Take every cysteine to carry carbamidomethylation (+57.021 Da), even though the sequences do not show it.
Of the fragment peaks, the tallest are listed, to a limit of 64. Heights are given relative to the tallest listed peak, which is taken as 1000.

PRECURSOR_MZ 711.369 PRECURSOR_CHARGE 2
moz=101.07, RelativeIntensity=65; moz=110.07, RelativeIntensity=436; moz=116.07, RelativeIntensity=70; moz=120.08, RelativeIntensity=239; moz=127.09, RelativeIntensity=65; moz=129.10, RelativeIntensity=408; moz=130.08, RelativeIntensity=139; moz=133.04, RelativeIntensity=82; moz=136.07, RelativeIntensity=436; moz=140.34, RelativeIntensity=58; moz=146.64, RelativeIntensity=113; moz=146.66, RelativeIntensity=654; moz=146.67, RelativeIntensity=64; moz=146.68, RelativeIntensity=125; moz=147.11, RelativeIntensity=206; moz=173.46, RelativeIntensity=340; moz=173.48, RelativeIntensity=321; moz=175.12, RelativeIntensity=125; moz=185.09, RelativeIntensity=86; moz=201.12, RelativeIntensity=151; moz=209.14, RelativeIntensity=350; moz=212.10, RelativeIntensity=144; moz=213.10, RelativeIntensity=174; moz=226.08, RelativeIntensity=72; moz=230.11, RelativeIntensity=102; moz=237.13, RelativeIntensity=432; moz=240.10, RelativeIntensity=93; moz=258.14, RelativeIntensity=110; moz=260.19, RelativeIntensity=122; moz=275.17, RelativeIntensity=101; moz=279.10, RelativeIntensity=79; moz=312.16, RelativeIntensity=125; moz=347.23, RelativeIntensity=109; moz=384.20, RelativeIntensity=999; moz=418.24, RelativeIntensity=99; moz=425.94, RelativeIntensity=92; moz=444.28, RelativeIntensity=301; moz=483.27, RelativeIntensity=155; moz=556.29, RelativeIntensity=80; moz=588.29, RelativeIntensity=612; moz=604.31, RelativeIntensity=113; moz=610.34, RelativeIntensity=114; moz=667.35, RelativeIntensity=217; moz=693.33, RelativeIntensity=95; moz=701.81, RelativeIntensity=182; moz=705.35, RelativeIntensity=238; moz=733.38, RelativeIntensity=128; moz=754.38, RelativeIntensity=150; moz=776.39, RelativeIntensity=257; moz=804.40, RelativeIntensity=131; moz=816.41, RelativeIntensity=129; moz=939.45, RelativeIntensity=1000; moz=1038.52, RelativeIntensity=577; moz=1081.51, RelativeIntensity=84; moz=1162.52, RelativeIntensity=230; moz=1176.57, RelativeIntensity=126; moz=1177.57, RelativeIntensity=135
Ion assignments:
ion	m/z
imm. H	110.07
imm. F	120.08
y(1)-18	129.10
y(1)-17	130.08
imm. C(cam)	133.04
imm. Y	136.07
y(1)	147.11
int. PS	185.09
int. SI	201.12
int. VH-28	209.14
int. VH	237.13
y(2)	260.19
y(3)	347.23
b(3)	384.20
y(4)	444.28
b(4)	483.27
y(10)^2+	588.29
y(5)	604.31
y(6)	705.35
y(7)	776.39
y(8)	939.45
y(9)	1038.52
b(10)	1162.52
Shortlist:
* FVHVYATCPSIK, very strong, 99%
PTMs: only the fixed ones
Monoisotopic mass: 1420.7173 Da
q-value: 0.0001
Observed mass: 1420.723 Da

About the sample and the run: Source organism: Labeo rohita. Recorded for this sample: material: intestine tissue; treatment: vehicle (PBS injection); time: 48 hours post infection. Proteolysis was carried out with trypsin. How were the spectra acquired? On Orbitrap Fusion, using HCD.